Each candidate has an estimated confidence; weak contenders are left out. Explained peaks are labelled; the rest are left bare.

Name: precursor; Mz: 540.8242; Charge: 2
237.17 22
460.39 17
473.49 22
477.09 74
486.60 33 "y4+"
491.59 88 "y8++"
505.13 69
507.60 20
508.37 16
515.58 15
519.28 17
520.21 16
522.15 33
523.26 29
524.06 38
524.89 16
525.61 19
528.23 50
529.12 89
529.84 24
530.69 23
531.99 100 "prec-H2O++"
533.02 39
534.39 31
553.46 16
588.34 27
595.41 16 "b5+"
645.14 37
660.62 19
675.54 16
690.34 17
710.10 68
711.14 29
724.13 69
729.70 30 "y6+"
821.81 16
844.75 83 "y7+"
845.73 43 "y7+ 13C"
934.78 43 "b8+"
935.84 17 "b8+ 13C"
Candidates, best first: {"VHDKDLLLK": "99%"}
Elemental formula: C49H85N13O14
Calculated mass: 1079.6339 Da
Error: -0.0 ppm
Share of listed intensity explained: 31%
Bonds covered: 5 of 8
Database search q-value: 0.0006
Stretches of unproven order: K4-D5

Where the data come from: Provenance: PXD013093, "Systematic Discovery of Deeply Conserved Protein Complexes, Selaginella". The analysed material came from Selaginella moellendorffii. Sample details: run type: fraction series; material: green tissue; extract: native protein extract, size exclusion chromatography; fraction: SEC fraction 23. enzyme=trypsin. Mass spectrometer used: Orbitrap Fusion Lumos. Fragment masses are of low resolution, good to about 0.5 m/z.